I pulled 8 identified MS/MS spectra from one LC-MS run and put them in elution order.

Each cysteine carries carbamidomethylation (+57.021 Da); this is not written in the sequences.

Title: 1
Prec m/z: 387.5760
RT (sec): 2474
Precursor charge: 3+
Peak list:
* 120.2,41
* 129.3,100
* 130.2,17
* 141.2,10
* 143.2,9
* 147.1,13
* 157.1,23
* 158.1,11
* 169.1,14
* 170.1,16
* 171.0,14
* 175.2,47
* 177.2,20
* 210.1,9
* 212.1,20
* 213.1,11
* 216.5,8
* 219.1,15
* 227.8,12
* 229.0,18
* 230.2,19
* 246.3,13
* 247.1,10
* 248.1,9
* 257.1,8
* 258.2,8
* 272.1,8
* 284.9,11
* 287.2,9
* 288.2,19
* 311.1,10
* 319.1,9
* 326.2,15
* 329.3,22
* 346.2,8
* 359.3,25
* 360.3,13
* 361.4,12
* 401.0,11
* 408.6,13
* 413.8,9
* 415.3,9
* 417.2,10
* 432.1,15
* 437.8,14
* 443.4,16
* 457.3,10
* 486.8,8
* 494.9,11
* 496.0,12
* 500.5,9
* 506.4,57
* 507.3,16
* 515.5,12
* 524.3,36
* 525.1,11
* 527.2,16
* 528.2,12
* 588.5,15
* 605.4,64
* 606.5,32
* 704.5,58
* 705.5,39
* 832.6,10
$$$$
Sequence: IGGTKVVFLAR - 99%
Mods: none
Peak labels:
175.2 → y1
246.3 → y2
359.3 → y3
506.4 → y4
605.4 → y5
704.5 → y6
832.6 → y7
496.0 → y9(2+)
524.3 → y10(2+)
329.3 → b4
457.3 → b5
210.1 → b3-H2O
143.2 → a2
120.2 → imm. F
507.3 → y4 iso1
606.5 → y5 iso1

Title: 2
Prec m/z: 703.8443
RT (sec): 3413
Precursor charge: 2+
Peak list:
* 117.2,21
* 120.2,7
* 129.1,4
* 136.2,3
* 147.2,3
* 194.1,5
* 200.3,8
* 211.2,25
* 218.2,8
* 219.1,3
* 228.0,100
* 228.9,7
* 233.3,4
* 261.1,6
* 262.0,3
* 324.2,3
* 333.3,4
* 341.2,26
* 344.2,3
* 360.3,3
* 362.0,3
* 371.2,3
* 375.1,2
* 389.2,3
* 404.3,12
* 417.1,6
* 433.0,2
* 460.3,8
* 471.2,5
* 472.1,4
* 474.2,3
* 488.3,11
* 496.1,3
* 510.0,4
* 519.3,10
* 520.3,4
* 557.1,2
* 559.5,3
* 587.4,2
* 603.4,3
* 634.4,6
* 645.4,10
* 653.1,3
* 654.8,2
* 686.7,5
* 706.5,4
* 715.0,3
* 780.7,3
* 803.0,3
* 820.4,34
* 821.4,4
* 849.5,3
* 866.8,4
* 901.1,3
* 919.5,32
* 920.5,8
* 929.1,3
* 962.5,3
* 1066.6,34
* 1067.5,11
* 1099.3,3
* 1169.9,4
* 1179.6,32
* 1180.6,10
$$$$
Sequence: VQLFVDADDADAK - 99%
Mods: none
Peak labels:
147.2 → y1
218.2 → y2
333.3 → y3
404.3 → y4
519.3 → y5
634.4 → y6
820.4 → y8
919.5 → y9
1066.6 → y10
1179.6 → y11
341.2 → b3
488.3 → b4
587.4 → b5
129.1 → y1-H2O
645.4 → y12-H2O(2+)
211.2 → b2-NH3
324.2 → b3-NH3
471.2 → b4-NH3
559.5 → a5
200.3 → a2 or y2-H2O
120.2 → imm. F
520.3 → y5 iso1
821.4 → y8 iso1
920.5 → y9 iso1
1067.5 → y10 iso1
1180.6 → y11 iso1

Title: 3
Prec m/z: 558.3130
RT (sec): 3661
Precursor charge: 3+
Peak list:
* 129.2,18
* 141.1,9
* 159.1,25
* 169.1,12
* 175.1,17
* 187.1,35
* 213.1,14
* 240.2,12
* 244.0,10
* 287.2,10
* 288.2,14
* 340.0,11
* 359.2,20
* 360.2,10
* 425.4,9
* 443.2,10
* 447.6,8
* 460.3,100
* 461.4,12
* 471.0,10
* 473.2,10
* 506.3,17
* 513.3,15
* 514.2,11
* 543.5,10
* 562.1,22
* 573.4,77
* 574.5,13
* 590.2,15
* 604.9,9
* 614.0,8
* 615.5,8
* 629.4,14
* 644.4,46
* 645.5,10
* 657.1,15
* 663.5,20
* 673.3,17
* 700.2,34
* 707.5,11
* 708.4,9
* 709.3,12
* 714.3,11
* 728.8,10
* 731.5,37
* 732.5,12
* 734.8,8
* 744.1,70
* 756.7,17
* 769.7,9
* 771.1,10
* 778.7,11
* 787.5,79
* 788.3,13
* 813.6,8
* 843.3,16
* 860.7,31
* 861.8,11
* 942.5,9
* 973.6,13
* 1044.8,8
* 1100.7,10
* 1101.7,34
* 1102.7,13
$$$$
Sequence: VSAADKGAIESAITALR - 99%
Mods: none
Peak labels:
175.1 → y1
288.2 → y2
359.2 → y3
460.3 → y4
573.4 → y5
644.4 → y6
731.5 → y7
860.7 → y8
973.6 → y9
1044.8 → y10
1101.7 → y11
615.5 → y12(2+)
673.3 → y13(2+)
744.1 → y15(2+)
787.5 → y16(2+)
187.1 → b2
629.4 → b7
700.2 → b8
813.6 → b9
942.5 → b10
1100.7 → b12
169.1 → b2-H2O
240.2 → b3-H2O
159.1 → a2
461.4 → y4 iso1
574.5 → y5 iso1
645.5 → y6 iso1
732.5 → y7 iso1
861.8 → y8 iso1
1102.7 → y11 iso1

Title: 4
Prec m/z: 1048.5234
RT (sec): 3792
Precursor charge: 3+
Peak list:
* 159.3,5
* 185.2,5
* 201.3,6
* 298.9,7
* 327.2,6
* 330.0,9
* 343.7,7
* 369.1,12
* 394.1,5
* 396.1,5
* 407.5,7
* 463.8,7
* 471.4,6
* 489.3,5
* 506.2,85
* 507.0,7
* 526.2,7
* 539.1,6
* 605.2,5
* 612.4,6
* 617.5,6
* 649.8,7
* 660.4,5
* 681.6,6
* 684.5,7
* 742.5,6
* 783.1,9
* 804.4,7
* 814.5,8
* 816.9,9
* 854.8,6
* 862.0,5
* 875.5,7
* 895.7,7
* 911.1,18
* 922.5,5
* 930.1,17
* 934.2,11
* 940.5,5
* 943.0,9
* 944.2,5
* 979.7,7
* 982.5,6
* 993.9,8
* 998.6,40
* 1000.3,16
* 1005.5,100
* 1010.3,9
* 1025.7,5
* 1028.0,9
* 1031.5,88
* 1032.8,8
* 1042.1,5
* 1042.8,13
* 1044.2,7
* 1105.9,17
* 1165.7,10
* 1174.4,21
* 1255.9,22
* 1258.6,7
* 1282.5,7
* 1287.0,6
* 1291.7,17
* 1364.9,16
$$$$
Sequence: SGATVFAYHVDHPEAYGVVTLDESGRPLR - 90%
Mods: none
Peak labels:
814.5 → y7
816.9 → y15(2+)
930.1 → y17(2+)
998.6 → y18(2+)
1105.9 → y20(2+)
1174.4 → y21(2+)
1255.9 → y22(2+)
1364.9 → y24(2+)
1165.7 → b22(2+)
1025.7 → y9-NH3
1005.5 → a10
783.1 → b15-H2O(2+) or y21(3+)

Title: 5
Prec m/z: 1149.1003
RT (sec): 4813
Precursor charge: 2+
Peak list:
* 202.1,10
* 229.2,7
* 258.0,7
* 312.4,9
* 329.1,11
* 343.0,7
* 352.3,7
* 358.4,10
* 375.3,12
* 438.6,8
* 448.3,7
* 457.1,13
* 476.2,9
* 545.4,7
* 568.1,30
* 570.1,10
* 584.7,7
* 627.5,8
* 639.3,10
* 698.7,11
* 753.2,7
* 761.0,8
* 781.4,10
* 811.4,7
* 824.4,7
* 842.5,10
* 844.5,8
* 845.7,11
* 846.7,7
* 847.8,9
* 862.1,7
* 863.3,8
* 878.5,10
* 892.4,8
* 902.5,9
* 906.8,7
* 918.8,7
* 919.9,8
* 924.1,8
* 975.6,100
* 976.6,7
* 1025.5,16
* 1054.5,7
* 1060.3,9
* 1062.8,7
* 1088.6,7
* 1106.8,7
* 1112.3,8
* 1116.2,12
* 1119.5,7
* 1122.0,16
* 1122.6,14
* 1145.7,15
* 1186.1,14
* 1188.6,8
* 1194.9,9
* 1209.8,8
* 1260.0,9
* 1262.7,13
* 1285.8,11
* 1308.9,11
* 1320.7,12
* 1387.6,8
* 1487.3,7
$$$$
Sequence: ATPYNTYVIEGLPPGPIANPGR - 90%
Mods: none
Peak labels:
329.1 → y3
627.5 → y6
781.4 → y8
878.5 → y9
975.6 → y10
1088.6 → y11
1145.7 → y12
811.4 → b7
924.1 → y18-H2O(2+)
892.4 → b8-H2O
976.6 → y10 iso1

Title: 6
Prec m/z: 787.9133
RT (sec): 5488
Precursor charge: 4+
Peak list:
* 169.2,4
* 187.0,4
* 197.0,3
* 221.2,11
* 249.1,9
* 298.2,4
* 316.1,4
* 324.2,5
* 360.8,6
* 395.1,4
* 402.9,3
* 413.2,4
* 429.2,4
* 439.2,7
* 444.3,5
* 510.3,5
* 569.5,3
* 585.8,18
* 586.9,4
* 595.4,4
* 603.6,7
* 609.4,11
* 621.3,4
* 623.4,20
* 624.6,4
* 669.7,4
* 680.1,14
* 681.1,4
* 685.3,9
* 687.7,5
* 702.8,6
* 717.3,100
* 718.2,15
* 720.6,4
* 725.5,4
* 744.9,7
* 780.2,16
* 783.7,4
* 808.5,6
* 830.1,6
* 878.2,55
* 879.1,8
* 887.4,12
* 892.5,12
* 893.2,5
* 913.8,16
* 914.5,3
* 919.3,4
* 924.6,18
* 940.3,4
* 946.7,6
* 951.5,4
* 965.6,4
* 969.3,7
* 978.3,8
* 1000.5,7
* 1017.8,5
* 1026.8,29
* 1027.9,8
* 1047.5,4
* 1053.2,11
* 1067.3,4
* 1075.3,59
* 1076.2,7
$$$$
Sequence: TFEPPPFALPPEAPVAETRPHVFELFGR - 99%
Mods: none
Peak labels:
621.3 → y5
680.1 → y11(2+)
780.2 → y13(2+)
878.2 → y15(2+)
585.8 → y15(3+)
913.8 → y16(2+)
609.4 → y16(3+)
978.3 → y17(2+)
1026.8 → y18(2+)
1075.3 → y19(2+)
717.3 → y19(3+)
892.5 → y24(3+)
249.1 → b2
887.4 → b8
1000.5 → b9
221.2 → a2
924.6 → y25(3+) or b25(3+)

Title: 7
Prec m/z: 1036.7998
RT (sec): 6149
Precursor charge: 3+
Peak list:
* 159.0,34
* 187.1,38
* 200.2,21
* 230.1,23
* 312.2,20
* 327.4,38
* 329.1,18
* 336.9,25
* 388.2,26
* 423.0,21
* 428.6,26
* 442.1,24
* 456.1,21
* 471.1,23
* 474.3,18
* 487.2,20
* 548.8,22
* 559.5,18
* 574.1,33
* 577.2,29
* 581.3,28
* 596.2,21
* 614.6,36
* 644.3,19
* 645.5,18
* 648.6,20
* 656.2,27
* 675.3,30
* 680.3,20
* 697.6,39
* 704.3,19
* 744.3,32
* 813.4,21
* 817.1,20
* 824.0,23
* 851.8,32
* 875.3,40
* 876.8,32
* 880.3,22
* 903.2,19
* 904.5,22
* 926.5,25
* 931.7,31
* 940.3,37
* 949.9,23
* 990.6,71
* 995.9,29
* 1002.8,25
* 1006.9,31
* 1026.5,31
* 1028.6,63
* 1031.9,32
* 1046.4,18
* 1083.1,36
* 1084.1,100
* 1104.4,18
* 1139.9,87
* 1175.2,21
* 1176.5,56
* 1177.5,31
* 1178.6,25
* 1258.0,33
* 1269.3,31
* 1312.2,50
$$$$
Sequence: SANDVSWAIGEGLGGSVEGFADMMNETAHR - 90%
Mods: none
Peak labels:
312.2 → y2
1104.4 → y9
876.8 → y16(2+)
1083.1 → y21(2+)
1139.9 → y22(2+)
1175.2 → y23(2+)
388.2 → b4
487.2 → b5
574.1 → b6
596.2 → y5-NH3
813.4 → b8-H2O
926.5 → b9-H2O

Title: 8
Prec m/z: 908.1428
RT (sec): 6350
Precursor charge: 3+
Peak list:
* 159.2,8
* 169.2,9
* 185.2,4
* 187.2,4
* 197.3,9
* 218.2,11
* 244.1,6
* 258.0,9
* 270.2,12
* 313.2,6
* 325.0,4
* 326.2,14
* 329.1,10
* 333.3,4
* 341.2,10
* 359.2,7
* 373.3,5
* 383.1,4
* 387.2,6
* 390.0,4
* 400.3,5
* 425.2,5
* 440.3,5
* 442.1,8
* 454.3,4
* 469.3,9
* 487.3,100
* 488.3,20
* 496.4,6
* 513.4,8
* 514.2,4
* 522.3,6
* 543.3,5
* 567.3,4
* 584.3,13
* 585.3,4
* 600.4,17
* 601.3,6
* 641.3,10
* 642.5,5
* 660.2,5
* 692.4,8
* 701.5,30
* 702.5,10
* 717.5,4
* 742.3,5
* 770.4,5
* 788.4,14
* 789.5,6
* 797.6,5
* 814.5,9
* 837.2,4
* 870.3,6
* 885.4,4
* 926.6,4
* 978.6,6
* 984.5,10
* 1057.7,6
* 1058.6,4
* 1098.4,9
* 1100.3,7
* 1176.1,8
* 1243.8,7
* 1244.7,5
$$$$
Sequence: AIQEAAGFPVPVEVAWDQITLPGDAK - 99%
Mods: none
Peak labels:
218.2 → y2
333.3 → y3
487.3 → y5
600.4 → y6
701.5 → y7
814.5 → y8
1057.7 → y10
1243.8 → y11
185.2 → b2
313.2 → b3
442.1 → b4
513.4 → b5
584.3 → b6
641.3 → b7
788.4 → b8
885.4 → b9
984.5 → b10
373.3 → y4-NH3
469.3 → y5-H2O
425.2 → b4-NH3
567.3 → b6-NH3
770.4 → b8-H2O
159.2 → imm. W
488.3 → y5 iso1
585.3 → b6 iso1
601.3 → y6 iso1
702.5 → y7 iso1
789.5 → b8 iso1
1058.6 → y10 iso1
1244.7 → y11 iso1

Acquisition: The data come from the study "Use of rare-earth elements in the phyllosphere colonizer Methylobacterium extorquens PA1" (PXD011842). The sample is from Methylorubrum extorquens PA1. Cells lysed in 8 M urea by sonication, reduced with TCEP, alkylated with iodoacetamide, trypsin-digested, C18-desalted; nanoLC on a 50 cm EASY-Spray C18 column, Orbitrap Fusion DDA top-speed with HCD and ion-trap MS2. Sample details: strain: PA1; material: bacterial cells. Protein cleavage by trypsin. Run on Orbitrap Fusion, fragmented with HCD. Fragments were measured at unit resolution, so match them within 0.5 m/z.